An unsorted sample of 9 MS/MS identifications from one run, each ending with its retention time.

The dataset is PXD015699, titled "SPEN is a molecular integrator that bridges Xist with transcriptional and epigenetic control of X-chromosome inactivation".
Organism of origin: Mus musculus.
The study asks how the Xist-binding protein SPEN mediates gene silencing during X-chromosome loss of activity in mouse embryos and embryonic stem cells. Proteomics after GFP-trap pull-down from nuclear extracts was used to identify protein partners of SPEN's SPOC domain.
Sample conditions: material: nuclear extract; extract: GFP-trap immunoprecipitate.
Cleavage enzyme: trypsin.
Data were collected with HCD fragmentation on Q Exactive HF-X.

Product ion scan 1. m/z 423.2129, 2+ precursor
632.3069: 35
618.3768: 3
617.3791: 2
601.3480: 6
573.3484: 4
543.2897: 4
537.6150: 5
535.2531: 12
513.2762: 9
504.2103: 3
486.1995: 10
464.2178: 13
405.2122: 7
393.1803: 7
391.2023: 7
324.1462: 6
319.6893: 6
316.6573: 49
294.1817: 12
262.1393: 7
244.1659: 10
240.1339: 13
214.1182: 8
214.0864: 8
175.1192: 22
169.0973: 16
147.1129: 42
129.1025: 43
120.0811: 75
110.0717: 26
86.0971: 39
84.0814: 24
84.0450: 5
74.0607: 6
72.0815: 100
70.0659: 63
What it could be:
- GGVPAAMDK (99%)
Annotated peaks: 70.0659 is P immonium; 72.0815 is V immonium; 84.0814 is K-17 immonium; 129.1025 is y1-18; 147.1129 is y1; 169.0973 is int PA; 214.1182 is b3; 240.1339 is int PAA; 262.1393 is y2; 316.6573 is y6^2; 393.1803 is y3; 464.2178 is y4; 486.1995 is int PAAMD; 535.2531 is y5; 632.3069 is y6
Recorded at 26.0 min

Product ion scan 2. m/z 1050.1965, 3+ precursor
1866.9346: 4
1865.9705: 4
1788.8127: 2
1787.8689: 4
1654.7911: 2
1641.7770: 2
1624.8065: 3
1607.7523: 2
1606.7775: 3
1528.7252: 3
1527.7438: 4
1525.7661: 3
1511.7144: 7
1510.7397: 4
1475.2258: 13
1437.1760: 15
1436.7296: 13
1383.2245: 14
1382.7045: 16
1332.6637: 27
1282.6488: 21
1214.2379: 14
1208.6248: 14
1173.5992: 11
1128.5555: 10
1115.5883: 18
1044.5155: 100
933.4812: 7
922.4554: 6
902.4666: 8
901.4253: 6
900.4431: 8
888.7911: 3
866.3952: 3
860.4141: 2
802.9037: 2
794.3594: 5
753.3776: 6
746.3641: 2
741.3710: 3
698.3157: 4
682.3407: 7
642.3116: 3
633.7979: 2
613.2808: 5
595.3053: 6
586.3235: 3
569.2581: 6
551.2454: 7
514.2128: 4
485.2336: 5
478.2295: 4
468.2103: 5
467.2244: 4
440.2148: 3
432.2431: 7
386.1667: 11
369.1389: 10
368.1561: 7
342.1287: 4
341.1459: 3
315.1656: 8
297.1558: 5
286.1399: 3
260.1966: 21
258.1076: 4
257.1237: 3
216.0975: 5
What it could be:
- QAGEVTFADAHRPKLNEGVVEFASYGDLK (99%)
Annotated peaks: 257.1237 is b3; 258.1076 is int AGE; 260.1966 is y2; 286.1399 is int GEV; 368.1561 is b4-18; 369.1389 is b4-17; 386.1667 is b4; 432.2431 is y4; 467.2244 is b5-18; 468.2103 is b5-17; 485.2336 is b5; 569.2581 is b6-17; 595.3053 is y5; 633.7979 is b12-17^2; 642.3116 is b12^2; 682.3407 is y6; 746.3641 is b14-17^2; 753.3776 is y7; 802.9037 is b15-17^2; 900.4431 is y8; 933.4812 is y17^2; 1044.5155 is prec-17^3; 1115.5883 is y20^2; 1128.5555 is y10; 1208.6248 is y22^2; 1332.6637 is y24^2; 1475.2258 is y27^2; 1510.7397 is y28^2; 1527.7438 is y14; 1865.9705 is y17
Recorded at 60.6 min

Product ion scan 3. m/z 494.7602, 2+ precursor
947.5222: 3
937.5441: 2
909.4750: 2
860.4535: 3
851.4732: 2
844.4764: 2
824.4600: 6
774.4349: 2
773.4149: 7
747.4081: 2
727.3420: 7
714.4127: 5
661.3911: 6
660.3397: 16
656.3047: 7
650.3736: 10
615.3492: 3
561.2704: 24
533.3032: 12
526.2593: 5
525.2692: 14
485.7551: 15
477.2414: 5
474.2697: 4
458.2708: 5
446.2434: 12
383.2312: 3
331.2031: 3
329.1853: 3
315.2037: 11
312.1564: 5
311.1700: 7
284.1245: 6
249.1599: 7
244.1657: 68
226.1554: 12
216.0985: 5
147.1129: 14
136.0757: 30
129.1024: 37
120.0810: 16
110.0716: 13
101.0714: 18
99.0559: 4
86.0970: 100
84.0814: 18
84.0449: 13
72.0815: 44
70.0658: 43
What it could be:
- QSLVDMAPK (99%)
Annotated peaks: 70.0658 is P immonium; 72.0815 is V immonium; 84.0449 is Q-17 immonium; 84.0814 is K-17 immonium; 86.0970 is L/I immonium; 101.0714 is a1; 129.1024 is y1-18; 147.1129 is y1; 216.0985 is b2; 226.1554 is y2-18; 244.1657 is y2; 311.1700 is b3-18; 312.1564 is b3-17; 315.2037 is y3; 329.1853 is b3; 446.2434 is y4; 485.7551 is prec-18^2; 525.2692 is b5-18; 561.2704 is y5; 656.3047 is b6-18; 660.3397 is y6; 727.3420 is b7-18; 773.4149 is y7; 860.4535 is y8
Recorded at 44.2 min

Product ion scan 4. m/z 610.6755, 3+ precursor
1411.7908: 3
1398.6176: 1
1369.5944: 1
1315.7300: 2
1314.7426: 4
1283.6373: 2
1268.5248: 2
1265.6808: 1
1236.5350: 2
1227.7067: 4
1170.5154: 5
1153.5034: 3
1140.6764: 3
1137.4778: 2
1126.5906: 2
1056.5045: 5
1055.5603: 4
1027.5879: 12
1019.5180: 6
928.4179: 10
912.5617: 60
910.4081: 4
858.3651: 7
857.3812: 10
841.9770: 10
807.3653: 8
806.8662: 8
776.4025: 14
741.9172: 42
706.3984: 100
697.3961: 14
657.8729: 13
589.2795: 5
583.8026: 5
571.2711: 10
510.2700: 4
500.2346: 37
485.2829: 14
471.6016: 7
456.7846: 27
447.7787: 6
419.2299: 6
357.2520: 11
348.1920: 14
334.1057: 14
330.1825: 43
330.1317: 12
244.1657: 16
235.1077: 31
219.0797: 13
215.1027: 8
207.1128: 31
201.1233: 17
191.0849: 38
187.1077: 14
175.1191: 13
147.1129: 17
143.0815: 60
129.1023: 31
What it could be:
- FSIAPSSLDPSSRKPLK (99%)
Annotated peaks: 129.1023 is y1-18; 147.1129 is y1; 201.1233 is int SI; 207.1128 is a2; 235.1077 is b2; 330.1825 is b3-18; 348.1920 is b3; 357.2520 is y3; 419.2299 is b4; 447.7787 is y8-18^2; 456.7846 is y8^2; 500.2346 is int PSSLD; 657.8729 is y12^2; 697.3961 is y13-18^2; 706.3984 is y13^2; 741.9172 is y14^2; 841.9770 is y16^2; 912.5617 is y8; 1027.5879 is y9; 1140.6764 is y10; 1227.7067 is y11; 1314.7426 is y12; 1411.7908 is y13
Recorded at 45.3 min

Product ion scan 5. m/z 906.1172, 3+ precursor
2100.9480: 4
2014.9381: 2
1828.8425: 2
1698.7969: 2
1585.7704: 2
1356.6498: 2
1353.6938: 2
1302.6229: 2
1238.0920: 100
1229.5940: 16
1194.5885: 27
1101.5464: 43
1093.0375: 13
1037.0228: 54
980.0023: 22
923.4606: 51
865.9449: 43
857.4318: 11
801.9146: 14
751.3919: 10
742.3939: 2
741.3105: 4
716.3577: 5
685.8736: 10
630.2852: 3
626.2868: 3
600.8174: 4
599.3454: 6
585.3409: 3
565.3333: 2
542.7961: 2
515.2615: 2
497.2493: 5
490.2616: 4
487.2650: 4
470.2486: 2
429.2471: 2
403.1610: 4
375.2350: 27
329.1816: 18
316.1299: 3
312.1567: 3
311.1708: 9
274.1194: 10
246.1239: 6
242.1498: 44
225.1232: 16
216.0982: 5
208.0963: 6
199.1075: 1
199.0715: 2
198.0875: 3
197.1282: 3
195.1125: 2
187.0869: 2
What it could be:
- LQSWENLDQTMGLNLRTPEDLSR (99%)
Annotated peaks: 198.0875 is int QS-18; 199.1075 is int TP; 216.0982 is int QS; 225.1232 is b2-17; 242.1498 is b2; 246.1239 is int SW-28; 274.1194 is int SW; 311.1708 is b3-18; 312.1567 is b3-17; 316.1299 is int WE; 329.1816 is b3; 375.2350 is y3; 403.1610 is int SWE; 487.2650 is a4; 490.2616 is y4; 497.2493 is b4-18; 515.2615 is b4; 600.8174 is y10^2; 626.2868 is b5-18; 685.8736 is y12^2; 716.3577 is y6; 742.3939 is y13-18^2; 751.3919 is y13^2; 801.9146 is y14^2; 857.4318 is y15-17^2; 865.9449 is y15^2; 923.4606 is y16^2; 980.0023 is y17^2; 1037.0228 is y18^2; 1093.0375 is y19-17^2; 1101.5464 is y19^2; 1194.5885 is y20^2; 1229.5940 is y21-17^2; 1238.0920 is y21^2
Recorded at 78.7 min

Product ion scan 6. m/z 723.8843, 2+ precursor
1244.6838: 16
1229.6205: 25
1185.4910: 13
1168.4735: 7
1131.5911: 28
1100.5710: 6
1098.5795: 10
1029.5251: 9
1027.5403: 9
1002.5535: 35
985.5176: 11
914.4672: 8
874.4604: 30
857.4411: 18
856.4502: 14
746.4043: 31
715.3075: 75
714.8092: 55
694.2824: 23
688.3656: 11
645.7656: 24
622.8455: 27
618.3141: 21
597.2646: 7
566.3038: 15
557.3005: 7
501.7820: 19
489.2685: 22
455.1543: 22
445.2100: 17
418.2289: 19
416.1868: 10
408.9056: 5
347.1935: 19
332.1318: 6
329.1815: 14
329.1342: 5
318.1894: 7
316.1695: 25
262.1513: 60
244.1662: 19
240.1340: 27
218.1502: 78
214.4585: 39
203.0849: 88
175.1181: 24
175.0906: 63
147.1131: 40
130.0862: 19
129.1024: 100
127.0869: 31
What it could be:
- AMIEKQKEAAEAK (99%)
Annotated peaks: 129.1024 is y1-18; 130.0862 is y1-17; 147.1131 is y1; 175.0906 is a2; 203.0849 is b2; 218.1502 is y2; 316.1695 is b3; 329.1815 is y3-18; 347.1935 is y3; 418.2289 is y4; 445.2100 is b4; 489.2685 is y5; 501.7820 is y9^2; 557.3005 is y10-18^2; 566.3038 is y10^2; 618.3141 is y6; 622.8455 is y11^2; 688.3656 is y12^2; 746.4043 is y7; 856.4502 is y8-18; 857.4411 is y8-17; 874.4604 is y8; 985.5176 is y9-17; 1002.5535 is y9; 1029.5251 is b9; 1100.5710 is b10; 1131.5911 is y10; 1229.6205 is b11; 1244.6838 is y11
Probable co-eluting peptide: GSRDYDRGYDSR/2 at m/z 723.82, with 175.1181 is y1; 262.1513 is y2; 416.1868 is b4; 597.2646 is y5; 694.2824 is b6; 1185.4910 is b10
Recorded at 19.1 min

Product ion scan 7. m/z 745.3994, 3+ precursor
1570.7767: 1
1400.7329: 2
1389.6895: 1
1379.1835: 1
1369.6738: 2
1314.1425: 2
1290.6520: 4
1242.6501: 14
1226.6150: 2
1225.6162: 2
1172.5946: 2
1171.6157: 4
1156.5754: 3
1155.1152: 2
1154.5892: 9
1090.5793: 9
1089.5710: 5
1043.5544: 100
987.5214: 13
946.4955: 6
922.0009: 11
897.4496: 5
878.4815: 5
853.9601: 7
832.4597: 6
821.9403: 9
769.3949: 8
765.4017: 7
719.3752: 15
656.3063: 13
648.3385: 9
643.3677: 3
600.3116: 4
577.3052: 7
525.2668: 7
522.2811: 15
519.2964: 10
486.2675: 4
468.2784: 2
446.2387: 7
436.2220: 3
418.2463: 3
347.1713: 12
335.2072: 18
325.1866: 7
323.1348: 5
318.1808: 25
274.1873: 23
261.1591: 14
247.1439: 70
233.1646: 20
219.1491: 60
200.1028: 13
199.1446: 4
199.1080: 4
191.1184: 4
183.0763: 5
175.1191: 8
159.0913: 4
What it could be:
- LFMSLLEDTLSKQKNPDVR (99%)
Annotated peaks: 175.1191 is y1; 233.1646 is a2; 261.1591 is b2; 274.1873 is y2; 486.2675 is y4; 600.3116 is y5; 643.3677 is y11^2; 765.4017 is y13^2; 821.9403 is y14^2; 878.4815 is y15^2; 922.0009 is y16^2; 987.5214 is y17^2; 1400.7329 is y12
Probable co-eluting peptide: VFAQPNLAEMIQK/2 at m/z 744.90, with 247.1439 is b2; 318.1808 is b3; 446.2387 is b4; 519.2964 is y4; 648.3385 is y5; 719.3752 is y6; 832.4597 is y7; 1043.5544 is y9; 1171.6157 is y10; 1242.6501 is y11
Recorded at 67.9 min

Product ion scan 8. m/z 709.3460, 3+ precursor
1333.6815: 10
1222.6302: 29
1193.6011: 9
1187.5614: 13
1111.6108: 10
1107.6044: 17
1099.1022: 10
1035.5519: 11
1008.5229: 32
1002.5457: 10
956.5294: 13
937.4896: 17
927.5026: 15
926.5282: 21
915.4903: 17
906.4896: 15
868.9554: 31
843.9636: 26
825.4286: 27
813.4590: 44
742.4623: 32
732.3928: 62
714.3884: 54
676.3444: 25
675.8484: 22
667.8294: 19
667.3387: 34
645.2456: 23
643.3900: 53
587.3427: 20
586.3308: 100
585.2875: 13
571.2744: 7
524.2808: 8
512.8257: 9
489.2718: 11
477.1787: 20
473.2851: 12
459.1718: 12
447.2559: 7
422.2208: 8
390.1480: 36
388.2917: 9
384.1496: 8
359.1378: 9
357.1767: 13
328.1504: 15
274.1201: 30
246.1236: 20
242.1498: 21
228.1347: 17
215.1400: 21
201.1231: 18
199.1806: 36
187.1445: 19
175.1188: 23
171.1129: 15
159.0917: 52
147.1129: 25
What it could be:
- (pyro)-QFMSWLQDVDDKFDKLK (99%)
Annotated peaks: 147.1129 is y1; 159.0917 is W immonium; 357.1767 is int LQD; 388.2917 is y3; 390.1480 is b3; 447.2559 is y7^2; 459.1718 is b4-18; 477.1787 is b4; 645.2456 is b5-18; 667.3387 is y11-17^2; 675.8484 is y11^2; 676.3444 is y11^2 isotope; 732.3928 is y12^2; 825.4286 is y13^2; 1107.6044 is y9; 1222.6302 is y10
Recorded at 95.8 min

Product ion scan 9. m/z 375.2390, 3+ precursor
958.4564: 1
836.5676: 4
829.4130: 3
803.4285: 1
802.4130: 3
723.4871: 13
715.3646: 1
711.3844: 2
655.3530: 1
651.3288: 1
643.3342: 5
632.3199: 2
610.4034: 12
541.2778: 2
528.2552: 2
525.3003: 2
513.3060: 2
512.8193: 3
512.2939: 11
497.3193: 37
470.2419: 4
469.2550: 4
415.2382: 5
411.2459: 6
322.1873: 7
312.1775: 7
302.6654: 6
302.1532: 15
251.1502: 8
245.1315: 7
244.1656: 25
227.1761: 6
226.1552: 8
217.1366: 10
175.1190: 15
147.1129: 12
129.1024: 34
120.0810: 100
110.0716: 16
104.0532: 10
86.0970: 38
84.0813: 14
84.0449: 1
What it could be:
- VGMILLPKPR (99%)
Annotated peaks: 84.0813 is K-17 immonium; 86.0970 is L/I immonium; 104.0532 is M immonium; 129.1024 is a2; 175.1190 is y1; 302.1532 is int GMI; 415.2382 is int GMIL; 497.3193 is y4; 512.8193 is y9^2; 610.4034 is y5; 723.4871 is y6; 836.5676 is y7
Probable co-eluting peptide: ALHFYTFPK/3 at m/z 375.20, with 147.1129 is y1; 244.1656 is y2; 322.1873 is b3; 469.2550 is b4; 632.3199 is b5; 802.4130 is y6
Recorded at 48.0 min